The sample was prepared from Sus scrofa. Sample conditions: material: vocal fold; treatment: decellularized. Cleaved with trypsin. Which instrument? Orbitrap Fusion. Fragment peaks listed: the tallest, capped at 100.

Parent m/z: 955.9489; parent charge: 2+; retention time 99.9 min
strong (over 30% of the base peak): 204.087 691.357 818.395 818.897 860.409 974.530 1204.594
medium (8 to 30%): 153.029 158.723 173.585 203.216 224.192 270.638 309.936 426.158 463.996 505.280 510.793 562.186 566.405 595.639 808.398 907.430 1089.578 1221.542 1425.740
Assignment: SSTPNGYDN(deam)GIIWATWK (fair, 80%)
Peak labels: y4 at 505.28, y5 at 691.36, y14^2 at 818.40, y14^2 M+1 at 818.90, y15-NH3^2 at 860.41, y8 at 974.53, y9 at 1089.58, y10 at 1204.59